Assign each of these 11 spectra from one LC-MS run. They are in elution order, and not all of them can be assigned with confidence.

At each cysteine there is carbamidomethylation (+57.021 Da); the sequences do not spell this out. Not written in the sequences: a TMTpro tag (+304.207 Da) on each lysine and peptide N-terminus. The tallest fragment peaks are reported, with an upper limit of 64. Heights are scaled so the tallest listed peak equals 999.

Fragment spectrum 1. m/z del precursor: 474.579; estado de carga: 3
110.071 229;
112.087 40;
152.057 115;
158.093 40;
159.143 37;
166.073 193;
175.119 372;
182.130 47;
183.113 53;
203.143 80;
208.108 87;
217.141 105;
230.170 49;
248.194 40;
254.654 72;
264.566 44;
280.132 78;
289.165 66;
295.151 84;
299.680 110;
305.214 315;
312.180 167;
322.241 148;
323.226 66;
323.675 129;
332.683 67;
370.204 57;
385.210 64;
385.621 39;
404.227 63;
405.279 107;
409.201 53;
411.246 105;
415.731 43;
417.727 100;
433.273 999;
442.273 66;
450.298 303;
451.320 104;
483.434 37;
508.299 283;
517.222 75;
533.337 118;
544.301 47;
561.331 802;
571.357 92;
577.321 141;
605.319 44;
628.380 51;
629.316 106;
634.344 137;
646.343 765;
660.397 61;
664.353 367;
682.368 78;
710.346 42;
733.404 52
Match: QQVSS[+79.9663]PVHR
Match confidence: 0.98
Chemical formula: C51[13C]7H98N17[15N]2O20P
Organism: Homo sapiens
Order taken from the database: S4-S5
Peak annotations: {"imm(H)": 110.071, "imm(R-NH3)": 112.087, "y1-NH3": 158.093, "y1": 175.119, "y4++": 254.654, "y5-H3PO4++": 289.165, "y2-NH3": 295.151, "cleaved tag": 305.214, "y2": 312.180, "y6-H3PO4++": 332.683, "a1": 405.279, "y3": 411.246, "b1": 433.273, "y4": 508.299, "a2": 533.337, "b2-NH3": 544.301, "b2": 561.331, "y5-H3PO4": 577.321, "b3": 660.397, "y6-H3PO4": 664.353}

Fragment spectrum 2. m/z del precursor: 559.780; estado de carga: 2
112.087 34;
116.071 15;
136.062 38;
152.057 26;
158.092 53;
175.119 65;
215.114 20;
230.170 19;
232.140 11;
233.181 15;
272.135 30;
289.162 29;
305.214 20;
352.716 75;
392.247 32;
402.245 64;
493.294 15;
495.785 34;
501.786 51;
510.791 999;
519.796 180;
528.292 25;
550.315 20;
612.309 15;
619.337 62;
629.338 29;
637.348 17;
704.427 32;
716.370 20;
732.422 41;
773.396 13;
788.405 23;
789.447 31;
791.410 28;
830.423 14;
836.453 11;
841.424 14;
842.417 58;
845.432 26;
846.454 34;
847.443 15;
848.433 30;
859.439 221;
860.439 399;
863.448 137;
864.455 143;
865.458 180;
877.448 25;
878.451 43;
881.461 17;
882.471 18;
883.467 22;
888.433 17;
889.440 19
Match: STGS[+79.9663]LGGR
Match confidence: 0.99
Chemical formula: C36[13C]7H77N12[15N]2O18P
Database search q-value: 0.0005
Organism: Homo sapiens
Order taken from the database: none
Peak annotations: {"imm(R-NH3)": 112.087, "y1-NH3": 158.092, "y1": 175.119, "y2-NH3": 215.114, "y2": 232.140, "y3-NH3": 272.135, "y3": 289.162, "cleaved tag": 305.214, "b1": 392.247, "y4": 402.245, "b2": 493.294, "precursor-H3PO4++": 510.791, "y6-H3PO4": 528.292, "b3": 550.315, "b4-H3PO4": 619.337, "y7-H3PO4": 629.338, "b5-H3PO4": 732.422, "b6-H3PO4": 789.447}

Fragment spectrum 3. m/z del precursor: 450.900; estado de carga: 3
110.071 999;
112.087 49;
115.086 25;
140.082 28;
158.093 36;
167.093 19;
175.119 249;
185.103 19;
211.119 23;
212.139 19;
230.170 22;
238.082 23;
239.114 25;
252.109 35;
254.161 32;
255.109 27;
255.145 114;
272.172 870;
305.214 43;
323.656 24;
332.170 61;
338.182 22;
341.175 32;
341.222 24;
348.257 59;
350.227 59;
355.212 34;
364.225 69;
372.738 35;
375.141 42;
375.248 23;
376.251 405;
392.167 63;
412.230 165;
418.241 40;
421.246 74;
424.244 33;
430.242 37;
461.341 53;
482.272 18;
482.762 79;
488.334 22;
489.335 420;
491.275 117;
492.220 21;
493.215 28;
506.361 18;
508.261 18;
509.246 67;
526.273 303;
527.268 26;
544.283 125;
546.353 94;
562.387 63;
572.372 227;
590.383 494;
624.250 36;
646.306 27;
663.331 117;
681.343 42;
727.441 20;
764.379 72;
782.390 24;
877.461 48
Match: ALTHNGT[+79.9663]PR
Match confidence: 0.99
Chemical formula: C48[13C]7H93N16[15N]2O19P
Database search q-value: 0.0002
Organism: Homo sapiens
Order taken from the database: G6-T7
Peak annotations: {"imm(H)": 110.071, "imm(R-NH3)": 112.087, "y1-NH3": 158.093, "y1": 175.119, "int. TH-CO": 211.119, "int. TH": 239.114, "int. HN": 252.109, "y2-H2O": 254.161, "y2-NH3": 255.145, "y2": 272.172, "cleaved tag": 305.214, "y6-H3PO4++": 332.170, "a1": 348.257, "y3-H3PO4": 355.212, "b4++": 364.225, "b1": 376.251, "y4-H3PO4": 412.230, "precursor-H3PO4+++": 418.241, "b5++": 421.246, "a2": 461.341, "b2": 489.335, "b7-H3PO4++": 491.275, "y5-H3PO4": 526.273, "a3": 562.387, "b3-H2O": 572.372, "b3": 590.383, "y5": 624.250, "y6-H3PO4": 663.331, "b4": 727.441, "y7-H3PO4": 764.379, "y8-H3PO4": 877.461}

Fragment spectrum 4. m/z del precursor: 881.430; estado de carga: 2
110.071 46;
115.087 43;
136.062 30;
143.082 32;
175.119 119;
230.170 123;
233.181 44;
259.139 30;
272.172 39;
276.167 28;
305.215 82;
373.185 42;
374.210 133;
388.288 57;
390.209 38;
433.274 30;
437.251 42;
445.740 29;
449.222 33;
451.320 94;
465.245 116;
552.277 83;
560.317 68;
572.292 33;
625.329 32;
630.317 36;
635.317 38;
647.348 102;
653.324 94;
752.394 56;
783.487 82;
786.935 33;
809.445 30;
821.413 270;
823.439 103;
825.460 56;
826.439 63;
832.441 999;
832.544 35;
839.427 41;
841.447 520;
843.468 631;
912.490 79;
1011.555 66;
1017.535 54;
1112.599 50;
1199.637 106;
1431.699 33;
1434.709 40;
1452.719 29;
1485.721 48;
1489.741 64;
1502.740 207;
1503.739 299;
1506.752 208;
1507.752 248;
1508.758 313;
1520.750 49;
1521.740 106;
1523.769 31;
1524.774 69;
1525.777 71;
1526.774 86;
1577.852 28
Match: CSTVS[+79.9663]PVSGINTR
Match confidence: 0.99
Chemical formula: C63[13C]7H122N19[15N]2O27PS
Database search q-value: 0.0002
Organism: Homo sapiens
Order taken from the database: P6-V7, G9-I10
Peak annotations: {"y1": 175.119, "y2-NH3": 259.139, "y2": 276.167, "cleaved tag": 305.215, "y3-NH3": 373.185, "y3": 390.209, "a1": 437.251, "b1": 465.245, "b2": 552.277, "y5": 560.317, "a3": 625.329, "y6-NH3": 630.317, "b3-H2O": 635.317, "y6": 647.348, "b3": 653.324, "b4": 752.394, "b5-H3PO4": 821.413, "y8-H2O": 825.460, "y8-NH3": 826.439, "precursor-H3PO4++": 832.441, "y8": 843.468, "y9-H3PO4": 912.490, "y10-H3PO4": 1011.555, "b7-H3PO4": 1017.535, "y11-H3PO4": 1112.599, "y12-H3PO4": 1199.637}

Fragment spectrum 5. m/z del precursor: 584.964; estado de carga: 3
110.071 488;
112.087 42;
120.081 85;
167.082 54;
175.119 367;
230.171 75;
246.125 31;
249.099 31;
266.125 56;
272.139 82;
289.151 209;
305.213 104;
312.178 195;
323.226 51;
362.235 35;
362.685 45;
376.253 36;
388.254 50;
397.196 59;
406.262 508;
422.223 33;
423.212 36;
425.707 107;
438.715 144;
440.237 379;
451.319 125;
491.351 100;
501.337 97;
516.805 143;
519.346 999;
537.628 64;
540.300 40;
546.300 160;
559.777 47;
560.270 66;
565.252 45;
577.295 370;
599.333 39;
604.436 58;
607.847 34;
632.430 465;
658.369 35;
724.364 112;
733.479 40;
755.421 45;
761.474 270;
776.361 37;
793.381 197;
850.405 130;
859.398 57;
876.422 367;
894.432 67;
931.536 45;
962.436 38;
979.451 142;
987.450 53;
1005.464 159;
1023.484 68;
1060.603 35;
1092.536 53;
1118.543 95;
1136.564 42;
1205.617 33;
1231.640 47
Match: TILETS[+79.9663]FHQHR
Match confidence: 0.99
Chemical formula: C68[13C]7H119N20[15N]2O24P
Organism: Homo sapiens
Order taken from the database: T5-S6
Peak annotations: {"imm(H)": 110.071, "imm(R-NH3)": 112.087, "imm(F)": 120.081, "y1": 175.119, "int. HQ": 266.125, "y4++": 289.151, "cleaved tag": 305.213, "y2": 312.178, "y5++": 362.685, "y6-H3PO4++": 397.196, "b1": 406.262, "y3-H2O": 422.223, "y3-NH3": 423.212, "y3": 440.237, "a2": 491.351, "b2-H2O": 501.337, "b2": 519.346, "y4-NH3": 560.270, "y4": 577.295, "a3": 604.436, "b3": 632.430, "y5": 724.364, "a4": 733.479, "b4": 761.474, "y6-H3PO4": 793.381, "y7-H3PO4": 894.432, "b6-H3PO4": 931.536, "y8-H3PO4": 1023.484, "y9-H3PO4": 1136.564}

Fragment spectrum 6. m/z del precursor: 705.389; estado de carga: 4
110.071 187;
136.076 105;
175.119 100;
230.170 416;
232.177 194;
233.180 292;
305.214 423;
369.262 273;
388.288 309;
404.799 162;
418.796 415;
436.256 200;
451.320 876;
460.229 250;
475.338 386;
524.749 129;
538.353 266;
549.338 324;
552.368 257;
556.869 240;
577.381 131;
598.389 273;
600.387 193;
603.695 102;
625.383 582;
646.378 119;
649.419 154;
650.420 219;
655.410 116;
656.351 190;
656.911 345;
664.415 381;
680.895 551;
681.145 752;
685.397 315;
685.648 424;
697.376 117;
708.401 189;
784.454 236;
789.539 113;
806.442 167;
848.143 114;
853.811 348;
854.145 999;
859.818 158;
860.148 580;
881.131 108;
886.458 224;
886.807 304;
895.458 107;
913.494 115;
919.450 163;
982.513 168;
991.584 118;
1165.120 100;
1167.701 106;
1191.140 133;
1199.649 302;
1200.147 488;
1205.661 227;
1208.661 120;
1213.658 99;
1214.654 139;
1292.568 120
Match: KVIYSQPSARS[+79.9663]EGEFK
Match confidence: 0.75
Runners-up: KVIYSQPS[+79.9663]ARSEGEFK (0.20)
The peaks do not settle the modification site.
Organism: Homo sapiens
Peak annotations (first sequence): {"imm(Y)": 136.076, "cleaved tag": 305.214, "b1++": 369.262, "b2++": 418.796, "y1": 451.320, "b3++": 475.338, "b4++": 556.869, "y2": 598.389, "b5++": 600.387, "b6-H2O++": 655.410, "b6++": 664.415, "precursor-H3PO4++++": 680.895, "precursor-H3PO4++++ 13C": 681.145, "y10-H3PO4++": 697.376, "y4": 784.454, "y13-H3PO4++": 886.458, "y5": 913.494, "y6-H3PO4": 982.513}

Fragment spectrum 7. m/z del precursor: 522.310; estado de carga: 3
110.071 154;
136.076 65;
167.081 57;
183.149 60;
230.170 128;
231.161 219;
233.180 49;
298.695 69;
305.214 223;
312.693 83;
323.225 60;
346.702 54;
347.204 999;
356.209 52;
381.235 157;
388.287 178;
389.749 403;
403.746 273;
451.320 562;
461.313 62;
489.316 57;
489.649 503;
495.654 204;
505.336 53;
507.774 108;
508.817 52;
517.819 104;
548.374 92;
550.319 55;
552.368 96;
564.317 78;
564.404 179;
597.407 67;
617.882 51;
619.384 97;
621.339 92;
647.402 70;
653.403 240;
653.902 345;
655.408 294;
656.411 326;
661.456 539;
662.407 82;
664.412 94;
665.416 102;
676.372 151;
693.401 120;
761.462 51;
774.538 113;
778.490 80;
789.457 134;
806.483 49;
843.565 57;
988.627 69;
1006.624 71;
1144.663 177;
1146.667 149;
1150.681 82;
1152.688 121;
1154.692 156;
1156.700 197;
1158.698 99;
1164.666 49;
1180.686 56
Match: RYS[+79.9663]LPLK
Match confidence: 0.99
Chemical formula: C57[13C]14H120N13[15N]4O19P
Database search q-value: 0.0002
Organism: Homo sapiens
Order taken from the database: none
Peak annotations: {"imm(Y)": 136.076, "b1++": 231.161, "cleaved tag": 305.214, "b2++": 312.693, "b3-H3PO4++": 347.204, "b4-H3PO4++": 403.746, "y1": 451.320, "b1": 461.313, "precursor-H3PO4+++": 489.649, "b6-H3PO4++": 508.817, "y2": 564.404, "y3": 661.456, "b3-H3PO4": 693.401, "y4": 774.538, "b4-H3PO4": 806.483, "y5-H3PO4": 843.565, "y6-H3PO4": 1006.624}

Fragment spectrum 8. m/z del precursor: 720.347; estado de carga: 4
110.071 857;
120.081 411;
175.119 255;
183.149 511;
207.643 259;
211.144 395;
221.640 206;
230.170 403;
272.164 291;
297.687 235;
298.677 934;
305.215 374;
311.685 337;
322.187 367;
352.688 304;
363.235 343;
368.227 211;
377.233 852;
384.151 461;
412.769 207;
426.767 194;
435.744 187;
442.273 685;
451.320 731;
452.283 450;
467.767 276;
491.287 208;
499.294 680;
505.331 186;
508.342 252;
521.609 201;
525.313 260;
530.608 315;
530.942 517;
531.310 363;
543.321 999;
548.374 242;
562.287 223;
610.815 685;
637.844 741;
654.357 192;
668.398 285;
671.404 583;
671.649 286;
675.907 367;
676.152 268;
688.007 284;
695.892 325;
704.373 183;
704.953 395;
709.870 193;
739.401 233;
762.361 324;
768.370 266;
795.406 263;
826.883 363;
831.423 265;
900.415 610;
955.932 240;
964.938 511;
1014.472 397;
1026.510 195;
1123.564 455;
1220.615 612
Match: HTPLVEFEEEESDKRES[+79.9663]E
Match confidence: 0.70
Runners-up: HTPLVEFEEEES[+79.9663]DKRESE (0.20)
The peaks do not settle the modification site.
Organism: Homo sapiens
Peak annotations (first sequence): {"imm(H)": 110.071, "imm(F)": 120.081, "b1++": 221.640, "b2++": 272.164, "cleaved tag": 305.215, "b3-H2O++": 311.685, "b4-H2O++": 368.227, "b4++": 377.233, "b5++": 426.767, "b1": 442.273, "y5-H3PO4++": 467.767, "b6++": 491.287, "b2-H2O": 525.313, "b2": 543.321, "y10-H3PO4++": 762.361, "y11-H3PO4++": 826.883, "y12-H3PO4++": 900.415, "y13-H3PO4++": 964.938, "y14-H3PO4++": 1014.472}

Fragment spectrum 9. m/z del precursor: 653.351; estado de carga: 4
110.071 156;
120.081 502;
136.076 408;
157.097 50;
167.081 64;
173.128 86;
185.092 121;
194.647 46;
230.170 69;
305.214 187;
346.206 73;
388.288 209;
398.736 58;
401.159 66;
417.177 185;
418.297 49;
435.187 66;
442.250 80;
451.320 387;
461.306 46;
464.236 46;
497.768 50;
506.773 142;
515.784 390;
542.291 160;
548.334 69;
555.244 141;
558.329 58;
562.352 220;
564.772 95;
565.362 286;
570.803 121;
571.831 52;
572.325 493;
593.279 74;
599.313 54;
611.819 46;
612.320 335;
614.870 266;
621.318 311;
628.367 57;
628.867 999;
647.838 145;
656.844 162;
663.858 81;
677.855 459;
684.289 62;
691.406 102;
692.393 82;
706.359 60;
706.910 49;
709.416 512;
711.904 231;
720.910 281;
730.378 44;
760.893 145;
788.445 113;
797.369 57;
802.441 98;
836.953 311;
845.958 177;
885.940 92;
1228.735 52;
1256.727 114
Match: LSGS[+79.9663]RQDLIPSYSLGSNK
Match confidence: 0.75
Runners-up: LS[+79.9663]GSRQDLIPSYSLGSNK (0.20)
The peaks do not settle the modification site.
Organism: Homo sapiens
Peak annotations (first sequence): {"imm(Y)": 136.076, "int. PS-CO": 157.097, "int. PS-H2O": 167.081, "int. PS": 185.092, "cleaved tag": 305.214, "y4-H2O++": 346.206, "b1": 418.297, "int. PSYS": 435.187, "y1": 451.320, "b7-H3PO4++": 515.784, "y2-NH3": 548.334, "b3": 562.352, "b7++": 564.772, "y2": 565.362, "b8-H3PO4++": 572.325, "b8++": 621.318, "b9++": 677.855, "y4-H2O": 691.406, "y4-NH3": 692.393, "y4": 709.416, "b11-H3PO4++": 720.910, "b11-H2O++": 760.893, "b12-H3PO4++": 802.441, "b13-H3PO4++": 845.958, "b13-H2O++": 885.940, "b9-H3PO4": 1256.727}

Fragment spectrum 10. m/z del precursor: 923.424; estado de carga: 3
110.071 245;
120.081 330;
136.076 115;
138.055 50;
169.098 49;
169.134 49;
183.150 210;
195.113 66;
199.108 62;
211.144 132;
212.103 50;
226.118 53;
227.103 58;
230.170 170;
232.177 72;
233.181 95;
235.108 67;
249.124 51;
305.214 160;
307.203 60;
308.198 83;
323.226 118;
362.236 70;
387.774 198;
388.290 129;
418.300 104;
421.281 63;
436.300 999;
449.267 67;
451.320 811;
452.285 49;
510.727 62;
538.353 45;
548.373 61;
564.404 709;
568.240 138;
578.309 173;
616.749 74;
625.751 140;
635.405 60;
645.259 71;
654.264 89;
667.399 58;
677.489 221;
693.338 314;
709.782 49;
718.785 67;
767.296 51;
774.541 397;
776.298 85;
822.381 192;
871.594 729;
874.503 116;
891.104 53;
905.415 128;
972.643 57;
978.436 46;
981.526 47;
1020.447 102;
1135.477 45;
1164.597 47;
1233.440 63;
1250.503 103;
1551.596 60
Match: GSEDET[+79.9663]DDDGEDFTPPILK
Match confidence: 0.99
Chemical formula: C103[13C]14H181N22[15N]4O48P
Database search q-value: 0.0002
Organism: Homo sapiens
Order taken from the database: T6-D8, D9-F13
Peak annotations: {"imm(F)": 120.081, "int. PI-CO": 183.150, "int. PP": 195.113, "int. TP": 199.108, "int. PI": 211.144, "int. FT": 249.124, "cleaved tag": 305.214, "int. PPI": 308.198, "b1": 362.236, "y4++": 387.774, "int. PPIL": 421.281, "y5++": 436.300, "b2": 449.267, "y1": 451.320, "y2": 564.404, "b3": 578.309, "y3": 677.489, "b4": 693.338, "y4": 774.541, "b5": 822.381, "y5": 871.594, "b6-H3PO4": 905.415, "y6": 972.643, "b7-H3PO4": 1020.447, "b8-H3PO4": 1135.477, "b8": 1233.440, "b9-H3PO4": 1250.503, "b12-H3PO4": 1551.596}

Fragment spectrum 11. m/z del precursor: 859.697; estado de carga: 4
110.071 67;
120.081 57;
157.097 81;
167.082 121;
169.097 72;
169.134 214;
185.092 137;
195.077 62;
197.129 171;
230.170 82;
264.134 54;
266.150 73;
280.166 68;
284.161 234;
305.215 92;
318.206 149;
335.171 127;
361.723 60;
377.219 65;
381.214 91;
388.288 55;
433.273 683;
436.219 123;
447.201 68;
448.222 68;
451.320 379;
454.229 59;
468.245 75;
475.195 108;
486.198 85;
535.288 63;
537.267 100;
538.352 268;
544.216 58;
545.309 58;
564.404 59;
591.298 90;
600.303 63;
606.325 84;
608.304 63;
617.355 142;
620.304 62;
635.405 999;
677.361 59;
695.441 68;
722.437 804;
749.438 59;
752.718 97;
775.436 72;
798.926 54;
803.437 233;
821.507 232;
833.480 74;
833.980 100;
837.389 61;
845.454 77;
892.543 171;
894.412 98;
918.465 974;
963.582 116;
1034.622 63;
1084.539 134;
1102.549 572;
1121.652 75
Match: QPSWDPSPVSSTVPAPS[+79.9663]PLSAAAVSPSK
Match confidence: 0.90
Chemical formula: C138[13C]14H242N33[15N]4O50P
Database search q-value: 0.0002
Organism: Homo sapiens
Order taken from the database: P2-S3, P6-S7, P8-L19
Peak annotations: {"int. PS-CO": 157.097, "int. PS-H2O": 167.082, "int. PA": 169.097, "int. PV-CO": 169.134, "int. PS": 185.092, "int. PV": 197.129, "int. PAP": 266.150, "int. SPV": 284.161, "cleaved tag": 305.215, "y3++": 318.206, "y4++": 361.723, "int. PSPV": 381.214, "b1": 433.273, "y1": 451.320, "int. PSPVS": 468.245, "int. PS[+79.9663]PL": 475.195, "int. PSWD": 486.198, "y2": 538.352, "b3": 617.355, "y3": 635.405, "y4": 722.437, "y13-H3PO4++": 749.438, "b4": 803.437, "y5": 821.507, "y15-H3PO4++": 833.480, "y15-H3PO4++ 13C": 833.980, "y6": 892.543, "b5": 918.465, "y7": 963.582, "y8": 1034.622, "b7-H2O": 1084.539, "b7": 1102.549, "y9": 1121.652}

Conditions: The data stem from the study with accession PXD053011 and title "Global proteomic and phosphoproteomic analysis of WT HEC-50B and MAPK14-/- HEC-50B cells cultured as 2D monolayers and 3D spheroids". Sample organism: Homo sapiens. Recorded for this sample: strain: HEC-50B; material: cells; time: 12 days culture; extract: phosphopeptides (Fe-NTA enrichment); mixed conditions: wild type and MAPK14 knockout, 2D monolayer and 3D spheroid; fraction: 1. The sample was digested using trypsin. MS instrument: Orbitrap Exploris 480 | fragmentation: HCD.